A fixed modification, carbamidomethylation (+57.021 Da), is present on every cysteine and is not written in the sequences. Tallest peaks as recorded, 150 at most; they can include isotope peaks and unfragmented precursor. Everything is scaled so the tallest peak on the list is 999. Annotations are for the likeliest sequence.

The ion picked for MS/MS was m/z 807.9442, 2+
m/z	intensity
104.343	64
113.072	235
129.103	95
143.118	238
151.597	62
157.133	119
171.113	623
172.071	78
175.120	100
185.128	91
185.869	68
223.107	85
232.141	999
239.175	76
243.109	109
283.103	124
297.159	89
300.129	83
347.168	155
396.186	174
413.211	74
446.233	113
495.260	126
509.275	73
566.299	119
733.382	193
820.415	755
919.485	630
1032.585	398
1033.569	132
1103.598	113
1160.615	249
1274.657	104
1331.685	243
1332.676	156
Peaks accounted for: 175.120 y1; 232.141 y2; 347.168 y3; 446.233 y4; 733.382 y7; 820.415 y8; 919.485 y9; 1032.585 y10; 1103.598 y11; 1160.615 y12; 1274.657 y13; 1331.685 y14; 171.113 b2; 495.260 b6-NH3; 566.299 b7-NH3; 143.118 a2; 157.133 internal AI-CO; 172.071 internal GN; 185.128 internal AI; 243.109 internal NGA; 300.129 internal GNGA
Best candidate: VAIGNGALVSSTVVDGR [0.99]
PTMs: none
Precursor error: +0.1 ppm
Cleavages seen: 13 of 16
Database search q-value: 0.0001
Observed mass: 1613.874 Da
Order not shown by the fragments: V1-A2, S11-V13

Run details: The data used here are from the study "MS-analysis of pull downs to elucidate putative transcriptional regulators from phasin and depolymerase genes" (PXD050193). The origin of the sample is Cupriavidus necator H16. Recorded for this sample: strain: Re2058/pCB113 (derived from H16); material: promoter pull-down eluate from crude protein extract; medium: mineral salts medium with canola oil and urea; treatment: promoter DNA pull-down. Proteins were cut into peptides with trypsin. Instrument | Q Exactive HF. Peaks come from MaxQuant's processed lists, in which most multiply charged fragments are given as 1+.